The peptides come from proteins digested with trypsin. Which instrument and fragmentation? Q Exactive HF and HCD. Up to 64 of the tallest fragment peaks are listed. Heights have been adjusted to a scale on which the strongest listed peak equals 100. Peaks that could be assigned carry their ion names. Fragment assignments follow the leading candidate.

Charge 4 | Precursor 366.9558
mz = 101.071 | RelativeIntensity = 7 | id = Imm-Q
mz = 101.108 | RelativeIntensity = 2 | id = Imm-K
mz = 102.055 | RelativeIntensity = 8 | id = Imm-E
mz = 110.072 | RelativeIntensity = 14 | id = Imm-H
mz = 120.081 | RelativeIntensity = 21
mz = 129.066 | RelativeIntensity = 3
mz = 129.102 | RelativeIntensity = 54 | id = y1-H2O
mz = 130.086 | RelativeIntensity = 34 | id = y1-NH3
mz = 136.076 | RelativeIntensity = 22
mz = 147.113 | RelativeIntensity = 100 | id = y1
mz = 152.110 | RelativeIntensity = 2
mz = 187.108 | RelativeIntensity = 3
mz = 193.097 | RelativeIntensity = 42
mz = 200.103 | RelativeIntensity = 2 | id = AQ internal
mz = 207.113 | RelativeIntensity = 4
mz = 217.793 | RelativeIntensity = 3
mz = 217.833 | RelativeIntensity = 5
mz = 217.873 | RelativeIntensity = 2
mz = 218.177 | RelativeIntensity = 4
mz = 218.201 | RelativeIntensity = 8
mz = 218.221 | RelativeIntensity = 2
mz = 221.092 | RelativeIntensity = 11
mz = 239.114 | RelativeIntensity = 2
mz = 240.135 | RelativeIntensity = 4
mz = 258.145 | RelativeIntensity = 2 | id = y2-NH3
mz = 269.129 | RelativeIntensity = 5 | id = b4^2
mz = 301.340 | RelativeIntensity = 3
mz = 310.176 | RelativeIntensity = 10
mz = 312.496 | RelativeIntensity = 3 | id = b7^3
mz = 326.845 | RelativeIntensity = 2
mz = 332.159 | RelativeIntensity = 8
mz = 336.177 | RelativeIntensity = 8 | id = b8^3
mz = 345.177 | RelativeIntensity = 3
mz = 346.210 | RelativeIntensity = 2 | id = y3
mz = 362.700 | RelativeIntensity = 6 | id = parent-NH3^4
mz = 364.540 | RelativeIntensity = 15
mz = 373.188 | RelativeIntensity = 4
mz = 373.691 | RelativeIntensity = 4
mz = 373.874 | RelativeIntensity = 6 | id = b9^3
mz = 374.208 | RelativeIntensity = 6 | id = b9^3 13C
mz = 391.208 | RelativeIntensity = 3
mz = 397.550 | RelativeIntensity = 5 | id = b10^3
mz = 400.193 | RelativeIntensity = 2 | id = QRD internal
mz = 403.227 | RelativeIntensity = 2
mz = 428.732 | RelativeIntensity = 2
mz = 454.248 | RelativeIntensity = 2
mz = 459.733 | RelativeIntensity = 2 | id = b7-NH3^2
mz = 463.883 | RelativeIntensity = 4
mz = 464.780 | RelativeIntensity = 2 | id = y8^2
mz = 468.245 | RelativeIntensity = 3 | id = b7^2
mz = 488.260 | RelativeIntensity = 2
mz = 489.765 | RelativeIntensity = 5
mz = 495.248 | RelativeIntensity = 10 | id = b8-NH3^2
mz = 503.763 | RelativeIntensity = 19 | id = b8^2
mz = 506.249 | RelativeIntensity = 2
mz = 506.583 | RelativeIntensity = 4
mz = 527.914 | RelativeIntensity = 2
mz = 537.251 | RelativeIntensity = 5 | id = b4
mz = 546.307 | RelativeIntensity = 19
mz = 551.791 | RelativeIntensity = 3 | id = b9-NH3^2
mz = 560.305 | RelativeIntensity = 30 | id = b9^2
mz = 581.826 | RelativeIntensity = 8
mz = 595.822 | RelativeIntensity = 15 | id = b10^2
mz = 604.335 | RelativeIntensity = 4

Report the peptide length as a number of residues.
12 amino acid residues.

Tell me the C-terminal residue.
The residue is lysine (K).

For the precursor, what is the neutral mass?
The value is 1463.794 Da, the product of (m/z − 1.00728) and 4.

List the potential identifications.
HQRDLREALAQK
ID confidence: secure, 98%

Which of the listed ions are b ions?
b4, b7, b8, b9 and b10.

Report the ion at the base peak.
The signal at m/z 147.113 is annotated y1: the last residue (K), charge 1+.

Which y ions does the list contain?
y1, y3 and y8.

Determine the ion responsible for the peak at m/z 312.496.
Peak at m/z 312.496, assigned b7^3: the first 7 residues (HQRDLRE), charge 3+.